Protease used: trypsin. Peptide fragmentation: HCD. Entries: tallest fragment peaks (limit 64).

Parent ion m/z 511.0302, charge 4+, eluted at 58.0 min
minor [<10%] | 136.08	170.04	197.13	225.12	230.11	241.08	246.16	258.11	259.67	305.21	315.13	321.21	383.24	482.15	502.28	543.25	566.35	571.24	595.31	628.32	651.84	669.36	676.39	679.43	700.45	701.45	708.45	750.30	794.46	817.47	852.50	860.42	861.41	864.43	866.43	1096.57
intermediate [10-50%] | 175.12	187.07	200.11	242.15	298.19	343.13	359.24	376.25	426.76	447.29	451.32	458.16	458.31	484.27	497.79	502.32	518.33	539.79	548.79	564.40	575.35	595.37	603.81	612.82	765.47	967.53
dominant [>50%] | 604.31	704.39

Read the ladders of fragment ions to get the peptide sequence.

The neutral mass is 2040.092 Da for the 4+ precursor at m/z 511.0302.

y series, C-terminal residue first, counted from water plus a proton (19.018):
y1 175.12: +156.10 = R
y2 246.16: +71.04 = A
y3 359.24: +113.08 = L/I
y4 458.31: +99.07 = V
y5 595.37: +137.06 = H
y6 708.45: +113.08 = L/I
y7 765.47: +57.02 = G
y8 852.50: +87.03 = S
y9 967.53: +115.03 = D
y10 1096.57: +129.04 = E
Delta mass, final y ion to intact peptide (MH+): 944.53 = an unresolved gap

The b-ion series, read from the N-terminus, with a start of 1.007 (one proton):
b1 376.25: +375.24 = A with the terminal +304.21
b2 447.29: +71.04 = A
b3 518.33: +71.04 = A
b4 575.35: +57.02 = G
b5 704.39: +129.04 = E
b6 817.47: +113.08 = L/I

The complement of y 1096.57 lies 128.07 from b 817.47: Q

The match is (tmtpro)-AAAGELQEDSGLHVLAR (calculated mass 2040.092 Da). The steps do not tell L from I, so the letters chosen there are not shown by the ladders.

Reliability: 99%
Assignments: {"y1": 175.12, "internal-GE": 187.07, "internal-QE-CO": 230.11, "internal-LQ": 242.15, "y2": 246.16, "internal-QE": 258.11, "y5²⁺": 298.19, "tag ion": 305.21, "y3": 359.24, "b1": 376.25, "y7²⁺": 383.24, "y8²⁺": 426.76, "b2": 447.29, "y4": 458.31, "y9²⁺": 484.27, "b3": 518.33, "y10-H2O²⁺": 539.79, "y10²⁺": 548.79, "b4": 575.35, "y5": 595.37, "y11-H2O²⁺": 603.81, "y11-NH3²⁺": 604.31, "y11²⁺": 612.82, "y12²⁺": 669.36, "a5": 676.39, "b5": 704.39, "y6": 708.45, "y7": 765.47, "b6": 817.47, "y8": 852.50, "y9": 967.53, "y10": 1096.57}